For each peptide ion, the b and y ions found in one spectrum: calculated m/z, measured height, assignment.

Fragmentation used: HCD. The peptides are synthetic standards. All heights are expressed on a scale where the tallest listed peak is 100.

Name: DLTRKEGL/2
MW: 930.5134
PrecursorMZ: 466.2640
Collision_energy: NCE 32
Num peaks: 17
132.10 16 y(1)
189.12 20 y(2)
229.12 15 b(2)
318.17 2 y(3)
330.17 2 b(3)
352.21 25 y(6)++
372.21 22 b(6)++
400.72 20 b(7)++
408.75 56 y(7)++
446.26 7 y(4)
486.27 9 b(4)
602.36 15 y(5)
614.36 22 b(5)
703.41 100 y(6)
743.40 17 b(6)
800.43 10 b(7)
816.49 2 y(7)

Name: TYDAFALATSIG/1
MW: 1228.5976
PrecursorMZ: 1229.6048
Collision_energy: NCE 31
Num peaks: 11
189.12 7 y(2)
265.12 17 b(2)
276.16 3 y(3)
377.20 7 y(4)
380.15 78 b(3)
451.18 78 b(4)
598.25 42 b(5)
669.29 100 b(6)
782.37 63 b(7)
853.41 44 b(8)
954.46 7 b(9)

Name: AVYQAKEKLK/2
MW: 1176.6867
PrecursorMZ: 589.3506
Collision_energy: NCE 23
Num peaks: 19
147.11 22 y(1)
171.11 12 b(2)
260.20 11 y(2)
334.18 6 b(3)
388.29 10 y(3)
422.77 5 y(7)++
462.23 4 b(4)
504.30 100 y(8)++
516.30 17 b(9)++
517.33 9 y(4)
533.27 13 b(5)
553.83 12 y(9)++
645.43 12 y(5)
716.47 29 y(6)
790.41 16 b(7)
844.53 17 y(7)
918.50 17 b(8)
1007.59 28 y(8)
1031.59 31 b(9)

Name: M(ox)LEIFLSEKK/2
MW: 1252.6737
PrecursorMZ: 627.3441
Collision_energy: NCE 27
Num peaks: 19
147.11 15 y(1)
261.13 79 b(2)
275.21 27 y(2)
390.17 70 b(3)
404.25 6 y(3)
432.76 2 y(7)++
491.28 27 y(4)
497.28 6 y(8)++
503.25 23 b(4)
553.83 3 y(9)++
604.37 26 y(5)
650.32 14 b(5)
751.43 73 y(6)
763.41 8 b(6)
850.44 2 b(7)
864.52 71 y(7)
979.48 4 b(8)
993.56 100 y(8)
1106.65 14 y(9)

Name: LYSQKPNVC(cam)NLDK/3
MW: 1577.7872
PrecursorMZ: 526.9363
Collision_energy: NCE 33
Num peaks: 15
147.11 15 y(1)
262.14 12 y(2)
277.15 10 b(2)
375.22 4 y(3)
480.23 8 y(8)++
489.27 6 y(4)
544.28 24 y(9)++
608.31 2 y(10)++
649.30 12 y(5)
651.83 42 y(11)++
733.36 26 y(12)++
748.37 6 y(6)
862.41 5 y(7)
959.46 100 y(8)
1087.56 11 y(9)

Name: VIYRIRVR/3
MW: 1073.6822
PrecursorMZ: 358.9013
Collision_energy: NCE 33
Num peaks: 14
175.12 100 y(1)
213.16 3 b(2)
272.19 2 y(4)++
274.19 1 y(2)
350.24 1 y(5)++
401.26 2 b(6)++
430.29 2 y(3)
431.77 21 y(6)++
450.79 1 b(7)++
488.31 38 y(7)++
532.32 4 b(4)
543.37 4 y(4)
645.41 4 b(5)
801.51 4 b(6)